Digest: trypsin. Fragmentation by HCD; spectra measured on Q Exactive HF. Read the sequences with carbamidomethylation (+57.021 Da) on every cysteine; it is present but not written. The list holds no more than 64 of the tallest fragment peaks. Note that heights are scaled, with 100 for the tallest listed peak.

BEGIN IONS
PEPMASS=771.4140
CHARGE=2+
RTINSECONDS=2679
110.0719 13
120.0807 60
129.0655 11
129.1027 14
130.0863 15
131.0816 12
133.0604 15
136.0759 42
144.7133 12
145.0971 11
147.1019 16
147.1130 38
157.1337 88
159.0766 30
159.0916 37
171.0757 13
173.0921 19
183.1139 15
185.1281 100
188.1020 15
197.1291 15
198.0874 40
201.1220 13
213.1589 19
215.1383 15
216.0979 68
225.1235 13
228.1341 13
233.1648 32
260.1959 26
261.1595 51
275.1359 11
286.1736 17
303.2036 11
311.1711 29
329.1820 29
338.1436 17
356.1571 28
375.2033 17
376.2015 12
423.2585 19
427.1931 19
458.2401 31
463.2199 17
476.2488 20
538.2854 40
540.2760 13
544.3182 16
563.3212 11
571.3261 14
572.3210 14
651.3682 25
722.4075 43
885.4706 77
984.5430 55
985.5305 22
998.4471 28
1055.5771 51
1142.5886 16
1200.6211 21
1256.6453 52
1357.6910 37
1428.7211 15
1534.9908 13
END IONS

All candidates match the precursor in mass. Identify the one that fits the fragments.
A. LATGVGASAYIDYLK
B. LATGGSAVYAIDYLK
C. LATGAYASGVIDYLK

B fits best.

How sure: 0.99
Peak identities: y1-H2O+ = 129.1027 | y1-NH3+ = 130.0863 | internal TG-CO = 131.0816 | imm Y = 136.0759 | internal AT-CO = 145.0971 | y1+ = 147.1130 | a2+ = 157.1337 | internal TG = 159.0766 | internal AT = 173.0921 | b2+ = 185.1281 | internal TGG-H2O = 198.0874 | internal TGG = 216.0979 | y2+ = 260.1959 | b3+ = 286.1736 | y3+ = 423.2585 | internal YAID = 463.2199 | y4+ = 538.2854 | b7-H2O+ = 540.2760 | y5+ = 651.3682 | y6+ = 722.4075 | y7+ = 885.4706 | y8+ = 984.5430 | y9+ = 1055.5771 | y10+ = 1142.5886 | y12+ = 1256.6453 | y13+ = 1357.6910 | y14+ = 1428.7211